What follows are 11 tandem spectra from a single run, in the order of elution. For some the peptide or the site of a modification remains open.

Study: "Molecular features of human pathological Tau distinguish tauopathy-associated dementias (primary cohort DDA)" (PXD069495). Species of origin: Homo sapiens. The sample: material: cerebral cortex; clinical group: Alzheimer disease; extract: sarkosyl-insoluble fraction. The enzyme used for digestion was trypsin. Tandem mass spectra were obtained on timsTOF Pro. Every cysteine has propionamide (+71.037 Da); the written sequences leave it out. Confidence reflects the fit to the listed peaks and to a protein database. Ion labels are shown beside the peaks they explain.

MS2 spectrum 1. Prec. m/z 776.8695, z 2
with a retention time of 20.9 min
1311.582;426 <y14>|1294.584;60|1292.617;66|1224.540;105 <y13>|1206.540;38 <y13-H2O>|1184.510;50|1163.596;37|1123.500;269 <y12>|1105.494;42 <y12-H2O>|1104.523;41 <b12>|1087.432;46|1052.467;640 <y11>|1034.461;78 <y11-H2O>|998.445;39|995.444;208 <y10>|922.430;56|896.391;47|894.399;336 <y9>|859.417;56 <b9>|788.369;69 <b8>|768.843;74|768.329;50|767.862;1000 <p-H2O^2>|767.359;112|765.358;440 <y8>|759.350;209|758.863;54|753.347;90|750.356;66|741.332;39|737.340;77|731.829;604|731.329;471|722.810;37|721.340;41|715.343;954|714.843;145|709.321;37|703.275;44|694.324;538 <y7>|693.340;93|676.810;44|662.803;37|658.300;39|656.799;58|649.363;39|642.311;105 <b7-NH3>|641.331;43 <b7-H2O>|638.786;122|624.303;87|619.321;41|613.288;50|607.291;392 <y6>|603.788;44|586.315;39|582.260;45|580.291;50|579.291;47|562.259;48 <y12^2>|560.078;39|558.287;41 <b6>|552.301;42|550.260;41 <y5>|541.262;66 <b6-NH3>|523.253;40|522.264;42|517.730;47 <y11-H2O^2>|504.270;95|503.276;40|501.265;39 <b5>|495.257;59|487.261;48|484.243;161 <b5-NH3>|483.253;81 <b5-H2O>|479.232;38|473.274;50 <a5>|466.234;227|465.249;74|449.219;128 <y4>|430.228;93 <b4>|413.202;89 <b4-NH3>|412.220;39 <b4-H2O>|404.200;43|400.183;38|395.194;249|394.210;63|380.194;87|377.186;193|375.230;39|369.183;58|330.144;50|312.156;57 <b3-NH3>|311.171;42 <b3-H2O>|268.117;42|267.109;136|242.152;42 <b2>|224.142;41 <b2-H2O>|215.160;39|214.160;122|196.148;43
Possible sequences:
1. QISTAGTEASGTGNMK | 0.99
PTMs: none
Mass error: +2.9 ppm
Share of listed intensity explained: 49%

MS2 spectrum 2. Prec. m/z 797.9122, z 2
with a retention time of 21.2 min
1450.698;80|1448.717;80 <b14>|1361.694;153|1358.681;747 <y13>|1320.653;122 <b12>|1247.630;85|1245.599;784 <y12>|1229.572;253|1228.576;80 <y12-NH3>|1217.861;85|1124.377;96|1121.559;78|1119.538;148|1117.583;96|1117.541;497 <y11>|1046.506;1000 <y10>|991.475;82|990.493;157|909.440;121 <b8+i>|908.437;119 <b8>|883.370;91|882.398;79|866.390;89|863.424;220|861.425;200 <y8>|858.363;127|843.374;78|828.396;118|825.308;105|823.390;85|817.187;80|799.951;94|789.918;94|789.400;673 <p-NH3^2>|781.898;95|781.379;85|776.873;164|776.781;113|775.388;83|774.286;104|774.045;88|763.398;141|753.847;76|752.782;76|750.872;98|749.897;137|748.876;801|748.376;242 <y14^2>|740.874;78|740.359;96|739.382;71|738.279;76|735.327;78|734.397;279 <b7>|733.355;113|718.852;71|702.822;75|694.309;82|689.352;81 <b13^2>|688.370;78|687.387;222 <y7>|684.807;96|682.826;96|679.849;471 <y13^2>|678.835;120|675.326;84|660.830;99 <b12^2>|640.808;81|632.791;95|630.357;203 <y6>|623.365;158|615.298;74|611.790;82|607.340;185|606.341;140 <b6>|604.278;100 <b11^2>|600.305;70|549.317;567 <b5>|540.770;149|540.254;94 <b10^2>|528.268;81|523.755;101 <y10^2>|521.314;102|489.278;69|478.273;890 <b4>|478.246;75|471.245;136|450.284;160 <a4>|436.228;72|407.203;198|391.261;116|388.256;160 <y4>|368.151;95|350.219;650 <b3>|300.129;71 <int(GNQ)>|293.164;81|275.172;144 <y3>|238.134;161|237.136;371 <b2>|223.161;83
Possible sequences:
1. VHIQAGQCGNQIGAK | 0.50
2. VHLQAGQCGNQIGAK | 0.50

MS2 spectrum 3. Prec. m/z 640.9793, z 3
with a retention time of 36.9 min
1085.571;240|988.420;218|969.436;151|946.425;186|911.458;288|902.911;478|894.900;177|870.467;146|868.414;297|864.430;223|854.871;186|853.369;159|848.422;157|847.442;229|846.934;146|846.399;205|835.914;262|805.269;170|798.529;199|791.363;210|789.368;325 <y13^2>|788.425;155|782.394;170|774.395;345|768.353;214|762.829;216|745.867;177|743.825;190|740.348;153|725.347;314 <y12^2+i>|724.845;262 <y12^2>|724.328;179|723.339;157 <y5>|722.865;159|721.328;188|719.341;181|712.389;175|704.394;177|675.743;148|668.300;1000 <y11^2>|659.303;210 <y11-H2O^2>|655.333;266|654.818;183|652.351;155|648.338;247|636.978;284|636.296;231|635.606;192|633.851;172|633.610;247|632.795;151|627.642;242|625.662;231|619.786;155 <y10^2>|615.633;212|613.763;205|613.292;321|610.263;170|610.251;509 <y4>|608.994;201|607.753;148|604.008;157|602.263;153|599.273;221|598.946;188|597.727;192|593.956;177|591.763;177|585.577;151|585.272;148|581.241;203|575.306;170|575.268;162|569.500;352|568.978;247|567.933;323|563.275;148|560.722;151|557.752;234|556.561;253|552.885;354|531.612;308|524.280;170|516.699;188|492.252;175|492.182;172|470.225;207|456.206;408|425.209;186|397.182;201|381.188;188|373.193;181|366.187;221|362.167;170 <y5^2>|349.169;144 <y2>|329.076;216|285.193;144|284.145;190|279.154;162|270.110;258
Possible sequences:
1. VSRELPGHTGYLSCCR via the M+1 peak | 0.35
2. other | 0.65

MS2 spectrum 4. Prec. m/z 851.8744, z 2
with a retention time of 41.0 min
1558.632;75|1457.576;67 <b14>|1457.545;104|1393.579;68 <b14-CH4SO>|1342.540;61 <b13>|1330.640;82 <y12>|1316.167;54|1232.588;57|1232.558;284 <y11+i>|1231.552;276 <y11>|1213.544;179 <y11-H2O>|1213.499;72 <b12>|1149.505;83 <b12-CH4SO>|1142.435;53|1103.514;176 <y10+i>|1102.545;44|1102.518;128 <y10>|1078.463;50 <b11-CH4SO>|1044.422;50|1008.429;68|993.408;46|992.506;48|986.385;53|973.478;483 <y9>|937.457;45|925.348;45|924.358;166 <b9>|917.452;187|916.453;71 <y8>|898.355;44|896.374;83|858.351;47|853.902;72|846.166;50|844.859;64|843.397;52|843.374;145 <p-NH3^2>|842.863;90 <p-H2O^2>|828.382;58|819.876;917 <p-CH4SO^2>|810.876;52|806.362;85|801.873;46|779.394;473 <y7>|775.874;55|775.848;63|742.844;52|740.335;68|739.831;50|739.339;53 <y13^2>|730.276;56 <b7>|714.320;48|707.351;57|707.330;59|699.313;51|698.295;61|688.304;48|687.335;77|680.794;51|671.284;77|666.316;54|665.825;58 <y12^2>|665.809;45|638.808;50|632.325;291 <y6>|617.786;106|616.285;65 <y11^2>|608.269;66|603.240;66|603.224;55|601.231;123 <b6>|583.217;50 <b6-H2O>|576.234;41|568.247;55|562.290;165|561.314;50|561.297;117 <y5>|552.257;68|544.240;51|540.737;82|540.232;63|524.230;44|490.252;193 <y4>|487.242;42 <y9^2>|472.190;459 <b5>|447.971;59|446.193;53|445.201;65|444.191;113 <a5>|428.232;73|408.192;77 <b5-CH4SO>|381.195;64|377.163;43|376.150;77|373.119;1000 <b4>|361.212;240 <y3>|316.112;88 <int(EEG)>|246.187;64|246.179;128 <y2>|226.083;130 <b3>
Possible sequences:
1. GN[Ammonia-loss]AM[Oxidation]VEEGHFAAEDVK | 0.70
2. other | 0.30

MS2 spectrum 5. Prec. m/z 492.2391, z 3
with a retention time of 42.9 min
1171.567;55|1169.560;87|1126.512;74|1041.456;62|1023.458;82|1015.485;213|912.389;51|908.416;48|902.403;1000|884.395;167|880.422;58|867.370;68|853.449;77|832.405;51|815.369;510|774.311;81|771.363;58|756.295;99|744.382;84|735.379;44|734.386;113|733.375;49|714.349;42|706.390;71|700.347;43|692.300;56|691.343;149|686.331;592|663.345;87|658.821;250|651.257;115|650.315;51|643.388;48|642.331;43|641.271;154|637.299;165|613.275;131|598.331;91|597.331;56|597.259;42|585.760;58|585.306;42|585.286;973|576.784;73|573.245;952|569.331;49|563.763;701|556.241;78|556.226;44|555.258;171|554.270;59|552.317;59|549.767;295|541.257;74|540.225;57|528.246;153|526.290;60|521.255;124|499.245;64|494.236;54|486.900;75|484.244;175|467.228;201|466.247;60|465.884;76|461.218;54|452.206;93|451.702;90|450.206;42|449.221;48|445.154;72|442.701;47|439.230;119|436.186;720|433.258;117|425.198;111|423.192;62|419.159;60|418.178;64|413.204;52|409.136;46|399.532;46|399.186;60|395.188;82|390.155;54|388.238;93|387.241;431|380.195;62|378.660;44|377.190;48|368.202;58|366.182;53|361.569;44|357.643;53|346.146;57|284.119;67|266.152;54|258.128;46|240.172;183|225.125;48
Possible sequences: unknown

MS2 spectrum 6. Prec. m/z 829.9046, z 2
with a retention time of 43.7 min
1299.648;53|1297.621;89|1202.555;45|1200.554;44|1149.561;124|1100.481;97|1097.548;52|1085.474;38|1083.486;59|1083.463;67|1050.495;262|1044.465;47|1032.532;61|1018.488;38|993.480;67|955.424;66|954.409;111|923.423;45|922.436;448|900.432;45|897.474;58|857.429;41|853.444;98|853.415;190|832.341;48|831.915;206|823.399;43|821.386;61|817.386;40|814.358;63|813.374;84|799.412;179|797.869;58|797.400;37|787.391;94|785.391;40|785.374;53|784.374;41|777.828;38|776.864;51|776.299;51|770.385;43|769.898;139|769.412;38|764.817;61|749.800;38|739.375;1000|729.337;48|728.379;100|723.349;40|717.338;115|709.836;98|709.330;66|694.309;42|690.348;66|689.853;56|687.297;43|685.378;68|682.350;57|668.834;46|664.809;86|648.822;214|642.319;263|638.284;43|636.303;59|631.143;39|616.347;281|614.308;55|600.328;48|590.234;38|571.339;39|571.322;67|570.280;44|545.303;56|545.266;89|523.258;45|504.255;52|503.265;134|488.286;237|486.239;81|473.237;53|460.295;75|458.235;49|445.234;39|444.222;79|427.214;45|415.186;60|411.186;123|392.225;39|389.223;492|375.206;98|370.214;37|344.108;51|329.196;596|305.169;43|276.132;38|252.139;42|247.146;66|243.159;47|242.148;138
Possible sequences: unassigned

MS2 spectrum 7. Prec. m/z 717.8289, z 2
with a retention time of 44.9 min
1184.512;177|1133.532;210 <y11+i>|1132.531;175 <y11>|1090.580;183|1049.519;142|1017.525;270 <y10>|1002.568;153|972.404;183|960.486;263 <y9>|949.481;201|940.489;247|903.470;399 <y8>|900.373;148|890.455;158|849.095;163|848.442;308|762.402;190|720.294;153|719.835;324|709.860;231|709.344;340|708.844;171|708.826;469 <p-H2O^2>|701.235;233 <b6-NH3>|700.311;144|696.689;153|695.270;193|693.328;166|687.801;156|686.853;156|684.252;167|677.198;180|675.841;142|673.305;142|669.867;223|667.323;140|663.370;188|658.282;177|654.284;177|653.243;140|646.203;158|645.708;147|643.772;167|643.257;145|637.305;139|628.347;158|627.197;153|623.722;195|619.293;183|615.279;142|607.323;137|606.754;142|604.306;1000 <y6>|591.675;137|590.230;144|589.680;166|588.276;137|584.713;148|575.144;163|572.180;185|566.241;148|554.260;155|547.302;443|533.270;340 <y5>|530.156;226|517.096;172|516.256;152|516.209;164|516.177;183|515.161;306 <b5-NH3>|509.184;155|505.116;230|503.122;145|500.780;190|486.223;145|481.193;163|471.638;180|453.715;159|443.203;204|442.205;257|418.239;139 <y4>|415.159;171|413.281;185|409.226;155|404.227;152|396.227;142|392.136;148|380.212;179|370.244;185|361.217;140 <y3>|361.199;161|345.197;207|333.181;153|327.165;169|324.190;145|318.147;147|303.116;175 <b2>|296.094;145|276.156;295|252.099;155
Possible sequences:
1. QCDGGWLADGSVR | 0.99
PTMs: only the fixed ones
Mass error: +5.2 ppm
Share of listed intensity explained: 21%

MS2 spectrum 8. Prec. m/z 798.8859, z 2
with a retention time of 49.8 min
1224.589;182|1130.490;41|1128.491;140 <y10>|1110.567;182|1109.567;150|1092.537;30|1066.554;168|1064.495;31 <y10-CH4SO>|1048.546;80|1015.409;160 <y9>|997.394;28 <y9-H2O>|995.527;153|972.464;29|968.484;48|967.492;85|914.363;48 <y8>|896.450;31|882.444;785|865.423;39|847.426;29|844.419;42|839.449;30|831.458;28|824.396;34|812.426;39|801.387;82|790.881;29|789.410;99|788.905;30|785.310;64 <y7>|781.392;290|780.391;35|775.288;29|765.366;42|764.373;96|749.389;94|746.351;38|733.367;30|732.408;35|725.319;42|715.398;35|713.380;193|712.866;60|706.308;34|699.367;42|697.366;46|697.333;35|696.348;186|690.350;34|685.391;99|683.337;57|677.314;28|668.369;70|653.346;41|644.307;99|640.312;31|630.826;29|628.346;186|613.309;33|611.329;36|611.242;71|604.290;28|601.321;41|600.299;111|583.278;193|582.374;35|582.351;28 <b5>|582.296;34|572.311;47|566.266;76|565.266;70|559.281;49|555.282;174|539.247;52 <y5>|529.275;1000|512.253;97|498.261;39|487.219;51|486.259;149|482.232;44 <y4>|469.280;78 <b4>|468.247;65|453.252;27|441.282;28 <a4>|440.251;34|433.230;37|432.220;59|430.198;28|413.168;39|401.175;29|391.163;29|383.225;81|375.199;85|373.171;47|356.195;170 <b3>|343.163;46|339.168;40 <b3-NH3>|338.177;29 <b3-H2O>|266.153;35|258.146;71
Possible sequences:
1. INQILTEMDGM[Oxidation]STK | 0.85
2. other | 0.15
PTMs: oxidation on M11
Mass error: +2.3 ppm
Share of listed intensity explained: 11%

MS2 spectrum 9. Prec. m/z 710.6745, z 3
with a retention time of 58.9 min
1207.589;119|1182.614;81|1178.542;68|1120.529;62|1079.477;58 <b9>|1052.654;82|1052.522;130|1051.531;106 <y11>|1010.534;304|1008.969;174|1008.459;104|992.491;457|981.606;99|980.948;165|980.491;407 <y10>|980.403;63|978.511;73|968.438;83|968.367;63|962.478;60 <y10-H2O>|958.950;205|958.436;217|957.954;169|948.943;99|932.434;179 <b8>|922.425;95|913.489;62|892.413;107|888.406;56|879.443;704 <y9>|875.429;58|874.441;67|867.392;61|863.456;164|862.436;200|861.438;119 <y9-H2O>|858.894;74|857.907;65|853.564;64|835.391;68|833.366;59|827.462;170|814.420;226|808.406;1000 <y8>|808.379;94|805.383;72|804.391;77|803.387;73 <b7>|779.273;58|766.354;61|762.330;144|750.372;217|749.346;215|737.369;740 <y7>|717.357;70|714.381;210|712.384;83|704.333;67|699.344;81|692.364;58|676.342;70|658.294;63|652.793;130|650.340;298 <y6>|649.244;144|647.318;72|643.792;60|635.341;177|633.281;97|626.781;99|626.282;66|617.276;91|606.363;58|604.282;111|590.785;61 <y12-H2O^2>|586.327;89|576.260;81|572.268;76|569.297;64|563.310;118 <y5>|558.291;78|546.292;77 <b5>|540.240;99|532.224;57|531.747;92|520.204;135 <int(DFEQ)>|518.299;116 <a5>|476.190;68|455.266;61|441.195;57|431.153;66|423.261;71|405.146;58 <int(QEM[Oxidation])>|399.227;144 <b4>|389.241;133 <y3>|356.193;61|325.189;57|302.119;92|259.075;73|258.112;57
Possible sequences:
1. VALDFEQEM[Oxidation]ATAASSSSLEK | 0.99
PTMs: oxidation on M9
Mass error: +8.6 ppm
Share of listed intensity explained: 35%

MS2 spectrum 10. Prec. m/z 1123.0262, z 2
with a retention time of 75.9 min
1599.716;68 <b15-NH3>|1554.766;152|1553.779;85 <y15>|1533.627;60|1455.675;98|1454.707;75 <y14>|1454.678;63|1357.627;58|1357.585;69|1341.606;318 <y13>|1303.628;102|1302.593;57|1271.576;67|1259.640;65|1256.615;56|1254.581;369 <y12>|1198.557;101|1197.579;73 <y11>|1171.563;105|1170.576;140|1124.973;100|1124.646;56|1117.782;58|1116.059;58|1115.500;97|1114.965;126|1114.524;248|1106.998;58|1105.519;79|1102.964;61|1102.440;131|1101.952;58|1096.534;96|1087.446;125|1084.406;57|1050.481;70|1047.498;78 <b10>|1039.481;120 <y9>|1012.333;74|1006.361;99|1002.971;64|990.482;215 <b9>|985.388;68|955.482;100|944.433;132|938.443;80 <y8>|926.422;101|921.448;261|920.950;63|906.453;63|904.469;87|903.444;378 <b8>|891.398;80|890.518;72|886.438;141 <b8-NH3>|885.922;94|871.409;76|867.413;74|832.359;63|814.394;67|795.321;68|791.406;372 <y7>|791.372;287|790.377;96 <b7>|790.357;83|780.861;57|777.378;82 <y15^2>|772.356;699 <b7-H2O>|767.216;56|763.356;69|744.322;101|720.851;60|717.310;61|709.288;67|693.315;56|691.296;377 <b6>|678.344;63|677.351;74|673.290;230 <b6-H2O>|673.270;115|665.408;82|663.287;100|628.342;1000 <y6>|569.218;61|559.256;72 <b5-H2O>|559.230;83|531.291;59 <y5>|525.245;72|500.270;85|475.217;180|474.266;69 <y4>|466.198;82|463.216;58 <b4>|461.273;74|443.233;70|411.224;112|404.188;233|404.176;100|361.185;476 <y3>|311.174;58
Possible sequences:
1. DLYANNVLSGGTTM[Oxidation]YPGIADR via the M+1 peak | 0.30
2. other | 0.70

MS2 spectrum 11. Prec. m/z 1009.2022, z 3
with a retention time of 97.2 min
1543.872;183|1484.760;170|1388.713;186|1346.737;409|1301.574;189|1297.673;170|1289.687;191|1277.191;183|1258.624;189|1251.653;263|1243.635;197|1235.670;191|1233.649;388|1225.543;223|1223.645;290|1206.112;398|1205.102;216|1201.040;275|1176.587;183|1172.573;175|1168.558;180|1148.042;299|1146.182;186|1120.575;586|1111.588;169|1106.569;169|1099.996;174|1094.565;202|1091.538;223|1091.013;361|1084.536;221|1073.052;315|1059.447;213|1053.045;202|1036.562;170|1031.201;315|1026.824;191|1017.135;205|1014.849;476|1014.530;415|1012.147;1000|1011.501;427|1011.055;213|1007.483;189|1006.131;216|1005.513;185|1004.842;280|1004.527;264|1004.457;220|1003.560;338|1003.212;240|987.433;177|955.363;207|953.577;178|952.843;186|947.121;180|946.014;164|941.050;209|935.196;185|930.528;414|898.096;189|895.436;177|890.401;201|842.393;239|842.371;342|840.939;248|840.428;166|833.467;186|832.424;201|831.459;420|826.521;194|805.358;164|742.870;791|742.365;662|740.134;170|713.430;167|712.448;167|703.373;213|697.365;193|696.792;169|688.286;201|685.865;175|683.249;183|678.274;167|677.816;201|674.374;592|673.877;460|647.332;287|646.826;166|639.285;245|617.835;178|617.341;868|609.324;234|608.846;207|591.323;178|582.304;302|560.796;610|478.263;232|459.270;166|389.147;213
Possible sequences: no reliable match